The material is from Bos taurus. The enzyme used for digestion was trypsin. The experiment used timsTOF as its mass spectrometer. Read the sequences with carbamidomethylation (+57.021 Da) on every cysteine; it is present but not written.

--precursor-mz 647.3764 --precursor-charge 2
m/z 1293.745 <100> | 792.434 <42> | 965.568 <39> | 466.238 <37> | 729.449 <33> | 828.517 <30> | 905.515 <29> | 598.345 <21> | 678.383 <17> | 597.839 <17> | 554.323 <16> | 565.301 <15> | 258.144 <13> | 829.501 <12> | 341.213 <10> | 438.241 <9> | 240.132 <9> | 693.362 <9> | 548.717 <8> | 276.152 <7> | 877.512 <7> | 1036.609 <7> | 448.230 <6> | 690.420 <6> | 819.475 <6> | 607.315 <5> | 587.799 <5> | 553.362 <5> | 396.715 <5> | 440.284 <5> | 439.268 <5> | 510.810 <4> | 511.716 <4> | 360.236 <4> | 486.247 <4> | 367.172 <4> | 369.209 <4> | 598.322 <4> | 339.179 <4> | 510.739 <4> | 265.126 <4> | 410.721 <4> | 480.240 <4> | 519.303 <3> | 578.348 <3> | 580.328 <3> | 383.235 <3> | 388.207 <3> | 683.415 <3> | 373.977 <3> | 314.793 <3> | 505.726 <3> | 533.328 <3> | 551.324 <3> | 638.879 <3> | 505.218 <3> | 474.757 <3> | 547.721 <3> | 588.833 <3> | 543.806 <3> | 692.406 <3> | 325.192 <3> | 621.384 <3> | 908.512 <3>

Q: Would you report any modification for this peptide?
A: The answer is no.

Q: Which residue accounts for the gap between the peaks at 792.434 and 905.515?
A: A gap of 113.081 fits leucine or isoleucine (L/I), residue mass 113.084.

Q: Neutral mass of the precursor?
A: By the relation M = (m/z − 1.00728) × 2, M is 1292.738 Da.

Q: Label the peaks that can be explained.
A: 240.132 [b3-H2O], 258.144 [b3], 276.152 [y2], 341.213 [internal-INI], 367.172 [internal-SAAH], 388.207 [b8-NH3^2], 396.715 [b8^2], 438.241 [a5], 440.284 [internal-VINI], 448.230 [b5-H2O], 466.238 [b5], 554.323 [y10^2], 565.301 [b6], 588.833 [y11-H2O^2], 597.839 [y11^2], 598.345 [y5-H2O], 678.383 [b7], 729.449 [y6], 792.434 [b8], 828.517 [y7], 877.512 [a9], 905.515 [b9], 965.568 [y8], 1036.609 [y9], 1293.745 [precursor]

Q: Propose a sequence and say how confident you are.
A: {"VSAAHVINIIEK": "99%"}